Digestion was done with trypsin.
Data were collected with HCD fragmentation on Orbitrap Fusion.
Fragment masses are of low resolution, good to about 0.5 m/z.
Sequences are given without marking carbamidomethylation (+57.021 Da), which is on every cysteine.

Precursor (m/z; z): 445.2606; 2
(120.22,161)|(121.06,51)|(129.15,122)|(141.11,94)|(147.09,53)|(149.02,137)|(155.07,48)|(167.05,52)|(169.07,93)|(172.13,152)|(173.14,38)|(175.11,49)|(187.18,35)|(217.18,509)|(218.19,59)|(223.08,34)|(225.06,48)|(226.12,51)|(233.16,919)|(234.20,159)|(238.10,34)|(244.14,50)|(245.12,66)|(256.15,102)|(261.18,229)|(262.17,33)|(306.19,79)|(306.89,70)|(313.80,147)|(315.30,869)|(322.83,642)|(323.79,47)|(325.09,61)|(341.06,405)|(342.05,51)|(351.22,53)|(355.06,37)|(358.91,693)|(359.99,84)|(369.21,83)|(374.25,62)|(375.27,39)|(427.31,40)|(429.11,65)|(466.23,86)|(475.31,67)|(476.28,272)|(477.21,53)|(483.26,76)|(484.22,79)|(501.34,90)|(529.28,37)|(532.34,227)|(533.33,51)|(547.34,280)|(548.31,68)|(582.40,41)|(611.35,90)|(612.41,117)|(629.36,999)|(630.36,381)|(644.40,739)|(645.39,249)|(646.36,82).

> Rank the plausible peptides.
FIPGTLNK - 99%

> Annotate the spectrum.
129.15 = y1-H2O; 147.09 = y1; 233.16 = a2; 261.18 = y2 or b2; 315.30 = y6++; 374.25 = y3; 475.31 = y4; 532.34 = y5; 533.33 = y5 isotope; 611.35 = b6-H2O or y6-H2O; 629.36 = y6; 630.36 = y6 isotope

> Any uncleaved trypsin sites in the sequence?
No, none.

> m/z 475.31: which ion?
The peak at m/z 475.31 belongs to y4, i.e. the last 4 residues (TLNK), charge 1+.